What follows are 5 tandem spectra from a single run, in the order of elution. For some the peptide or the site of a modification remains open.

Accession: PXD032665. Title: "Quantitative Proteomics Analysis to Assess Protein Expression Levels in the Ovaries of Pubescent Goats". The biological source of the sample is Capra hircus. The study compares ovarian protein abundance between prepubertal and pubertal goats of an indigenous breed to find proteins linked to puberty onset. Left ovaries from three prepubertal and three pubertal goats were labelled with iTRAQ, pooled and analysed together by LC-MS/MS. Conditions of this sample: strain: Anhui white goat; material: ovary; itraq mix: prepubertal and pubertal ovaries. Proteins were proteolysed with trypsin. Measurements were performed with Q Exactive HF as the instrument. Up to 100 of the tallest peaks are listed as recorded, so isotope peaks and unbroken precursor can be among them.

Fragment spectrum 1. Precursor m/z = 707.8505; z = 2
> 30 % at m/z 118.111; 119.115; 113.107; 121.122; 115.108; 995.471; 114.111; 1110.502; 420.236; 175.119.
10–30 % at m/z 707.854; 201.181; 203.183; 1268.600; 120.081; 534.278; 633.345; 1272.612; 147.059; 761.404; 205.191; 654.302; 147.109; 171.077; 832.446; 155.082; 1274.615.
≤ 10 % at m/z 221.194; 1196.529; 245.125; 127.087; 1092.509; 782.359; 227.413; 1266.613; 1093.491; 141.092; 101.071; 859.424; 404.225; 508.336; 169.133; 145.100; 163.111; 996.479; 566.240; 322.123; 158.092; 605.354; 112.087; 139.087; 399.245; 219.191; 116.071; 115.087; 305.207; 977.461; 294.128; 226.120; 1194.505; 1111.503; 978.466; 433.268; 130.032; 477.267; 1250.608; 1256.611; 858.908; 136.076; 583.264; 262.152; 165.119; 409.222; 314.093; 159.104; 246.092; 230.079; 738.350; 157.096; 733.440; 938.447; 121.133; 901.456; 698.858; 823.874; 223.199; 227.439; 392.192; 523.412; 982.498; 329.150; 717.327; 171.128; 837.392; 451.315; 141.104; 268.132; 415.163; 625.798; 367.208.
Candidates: {"[iTRAQ8plex]-DGGVQAC[Propionamide]FSR": "strong, 90%"}
Modified residues: an iTRAQ 8-plex tag on the N-terminus and propionamide on C7 | Share of listed intensity explained: 62% | From protein: G protein subunit alpha i3 (GNAI3, A0A452FYL8)
Ions assigned:
- reporter ion, 118.11
- reporter ion, 119.12
- reporter ion, 113.11
- reporter ion, 121.12
- reporter ion, 115.11
- y9, 995.47
- reporter ion, 114.11
- b1, 420.24
- y1, 175.12
- precursor++, 707.85
- b3, 534.28
- b4, 633.35
- b5, 761.40
- y5, 654.30
- b6, 832.45
- y2-NH3, 245.13
- y6, 782.36
- immonium Q, 101.07
- y9 isotope, 996.48
- y4-NH3, 566.24
- y1-NH3, 158.09
- a4, 605.35
- immonium R-NH3, 112.09
- y9-H2O, 977.46
- y9-H2O isotope, 978.47
- b2, 477.27
- y4, 583.26
- y2, 262.15
- y3, 409.22
- y8, 938.45
- precursor-H2O++, 698.86
- y3-NH3, 392.19

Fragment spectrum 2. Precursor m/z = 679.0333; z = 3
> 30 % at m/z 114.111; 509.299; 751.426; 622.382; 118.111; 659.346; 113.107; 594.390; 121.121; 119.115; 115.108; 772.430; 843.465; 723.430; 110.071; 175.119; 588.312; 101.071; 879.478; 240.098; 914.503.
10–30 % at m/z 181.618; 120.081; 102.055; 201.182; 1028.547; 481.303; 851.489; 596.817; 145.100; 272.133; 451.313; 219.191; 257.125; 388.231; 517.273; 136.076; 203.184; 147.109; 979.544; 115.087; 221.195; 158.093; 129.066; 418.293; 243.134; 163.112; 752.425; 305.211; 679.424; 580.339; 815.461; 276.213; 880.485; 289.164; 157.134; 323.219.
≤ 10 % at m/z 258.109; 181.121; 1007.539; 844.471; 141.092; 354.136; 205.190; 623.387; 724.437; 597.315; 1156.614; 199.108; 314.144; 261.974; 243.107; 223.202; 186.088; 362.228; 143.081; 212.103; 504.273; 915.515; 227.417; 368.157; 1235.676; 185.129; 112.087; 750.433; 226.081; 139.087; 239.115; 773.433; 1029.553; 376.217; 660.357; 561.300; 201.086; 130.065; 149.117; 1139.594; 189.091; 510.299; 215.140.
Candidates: no peptide assigned

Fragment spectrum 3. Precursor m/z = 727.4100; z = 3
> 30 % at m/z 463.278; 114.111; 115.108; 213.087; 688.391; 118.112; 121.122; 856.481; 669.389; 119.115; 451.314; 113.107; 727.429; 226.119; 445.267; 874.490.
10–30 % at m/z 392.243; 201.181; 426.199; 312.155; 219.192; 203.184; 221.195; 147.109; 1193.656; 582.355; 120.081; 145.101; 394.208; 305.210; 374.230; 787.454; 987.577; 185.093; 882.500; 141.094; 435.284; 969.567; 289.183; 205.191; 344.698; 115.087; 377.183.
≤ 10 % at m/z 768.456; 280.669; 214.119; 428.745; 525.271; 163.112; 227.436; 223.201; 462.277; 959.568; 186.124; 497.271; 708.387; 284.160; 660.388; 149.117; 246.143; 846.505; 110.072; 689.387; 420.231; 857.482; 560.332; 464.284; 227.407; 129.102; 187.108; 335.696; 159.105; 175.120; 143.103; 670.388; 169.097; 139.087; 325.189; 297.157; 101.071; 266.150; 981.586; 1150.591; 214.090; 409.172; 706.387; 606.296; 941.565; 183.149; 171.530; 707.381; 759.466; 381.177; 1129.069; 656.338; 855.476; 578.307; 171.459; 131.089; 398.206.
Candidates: {"[iTRAQ8plex]-SAPQVSIPDVNVSMK[iTRAQ8plex]": "very strong, 99%"}
Modified residues: an iTRAQ 8-plex tag on the N-terminus and an iTRAQ 8-plex tag on K15 | Share of listed intensity explained: 67% | From protein: AHNAK nucleoprotein (AHNAK, A0A452EQJ4) | Specificity: one end was not made by the enzyme
Ions assigned:
- b2, 463.28
- reporter ion, 114.11
- reporter ion, 115.11
- int PD, 213.09
- b4, 688.39
- reporter ion, 118.11
- reporter ion, 121.12
- b6-H2O, 856.48
- y3, 669.39
- reporter ion, 119.12
- y1, 451.31
- reporter ion, 113.11
- int PQ, 226.12
- b2-H2O, 445.27
- b6, 874.49
- b1, 392.24
- int PDVN, 426.20
- int PDV, 312.16
- y8, 1193.66
- y2, 582.36
- whole tag, 305.21
- b5, 787.45
- b7, 987.58
- int PD-CO, 185.09
- y5, 882.50
- a2, 435.28
- b7-H2O, 969.57
- y4, 768.46
- int VN, 214.12
- int VN-CO, 186.12
- b6-H2O isotope, 857.48
- b3, 560.33
- b2 isotope, 464.28
- int VS, 187.11
- y3 isotope, 670.39
- int AP, 169.10
- int APQ, 297.16
- immonium Q, 101.07
- int PD isotope, 214.09
- a5, 759.47

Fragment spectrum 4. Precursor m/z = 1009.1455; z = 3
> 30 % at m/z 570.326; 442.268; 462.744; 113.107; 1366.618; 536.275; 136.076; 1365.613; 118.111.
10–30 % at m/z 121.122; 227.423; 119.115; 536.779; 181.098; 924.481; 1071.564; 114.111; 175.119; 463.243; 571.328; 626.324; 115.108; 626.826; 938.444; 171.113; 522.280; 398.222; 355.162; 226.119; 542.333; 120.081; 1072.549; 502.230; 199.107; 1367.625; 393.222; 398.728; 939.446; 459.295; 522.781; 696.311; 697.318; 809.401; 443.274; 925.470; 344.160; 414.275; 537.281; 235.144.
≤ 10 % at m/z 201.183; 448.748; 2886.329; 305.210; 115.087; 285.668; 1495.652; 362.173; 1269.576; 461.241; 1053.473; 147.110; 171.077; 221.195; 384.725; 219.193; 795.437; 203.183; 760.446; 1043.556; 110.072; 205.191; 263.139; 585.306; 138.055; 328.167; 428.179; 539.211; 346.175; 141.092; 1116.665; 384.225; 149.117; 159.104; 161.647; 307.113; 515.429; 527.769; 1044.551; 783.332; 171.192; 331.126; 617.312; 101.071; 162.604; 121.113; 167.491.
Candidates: {"[iTRAQ8plex]-HQPQEFPTYVEPTNDEIC[Carbamidomethyl]E[Methyl]AFR": "strong, 90%"}
Modified residues: an iTRAQ 8-plex tag on the N-terminus, carbamidomethylation on C18 and methylation on E19 | Share of listed intensity explained: 76%
Ions assigned:
- b2, 570.33
- b1, 442.27
- b5++, 462.74
- reporter ion, 113.11
- y11 isotope, 1366.62
- y4, 536.28
- immonium Y, 136.08
- y11, 1365.61
- reporter ion, 118.11
- reporter ion, 121.12
- reporter ion, 119.12
- int PT-H2O, 181.10
- b5, 924.48
- b6, 1071.56
- reporter ion, 114.11
- y1, 175.12
- b5++ isotope, 463.24
- b2 isotope, 571.33
- b8-H2O++, 626.32
- reporter ion, 115.11
- b8-H2O++ isotope, 626.83
- y7, 938.44
- int PT-CO, 171.11
- b4++, 398.22
- int PQE, 355.16
- int QP, 226.12
- a2, 542.33
- int PQEF, 502.23
- int PT, 199.11
- y11 2nd isotope, 1367.63
- y3, 393.22
- b4++ isotope, 398.73
- y7 isotope, 939.45
- y5, 696.31
- y6, 809.40
- b1 isotope, 443.27
- int PTY-H2O, 344.16
- a1, 414.28
- y4 isotope, 537.28
- int YV-CO, 235.14
- whole tag, 305.21
- b2++, 285.67
- int PTY, 362.17
- int PTYV, 461.24
- y8, 1053.47
- b4, 795.44
- a6, 1043.56
- immonium H, 110.07
- int YV, 263.14
- int FPT-H2O, 328.17
- int PTND, 428.18
- int FPT, 346.18
- b6-NH3++, 527.77
- a6 isotope, 1044.55
- int TND, 331.13
- immonium Q, 101.07
- reporter ion, 121.11

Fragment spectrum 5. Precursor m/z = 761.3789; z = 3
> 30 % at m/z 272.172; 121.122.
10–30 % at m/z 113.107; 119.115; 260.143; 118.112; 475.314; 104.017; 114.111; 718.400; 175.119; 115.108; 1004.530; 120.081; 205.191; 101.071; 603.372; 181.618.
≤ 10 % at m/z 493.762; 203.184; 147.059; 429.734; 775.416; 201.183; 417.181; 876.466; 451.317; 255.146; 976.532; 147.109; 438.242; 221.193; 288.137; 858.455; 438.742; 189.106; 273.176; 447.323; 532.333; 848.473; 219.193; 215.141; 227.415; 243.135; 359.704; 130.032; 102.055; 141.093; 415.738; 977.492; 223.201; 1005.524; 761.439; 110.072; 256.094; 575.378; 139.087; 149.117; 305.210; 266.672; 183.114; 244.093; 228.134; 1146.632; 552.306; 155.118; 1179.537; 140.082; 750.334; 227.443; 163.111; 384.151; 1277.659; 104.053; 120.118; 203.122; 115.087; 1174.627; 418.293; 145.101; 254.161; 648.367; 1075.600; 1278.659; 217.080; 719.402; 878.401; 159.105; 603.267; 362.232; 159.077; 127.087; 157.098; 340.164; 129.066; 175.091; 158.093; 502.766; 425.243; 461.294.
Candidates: unidentified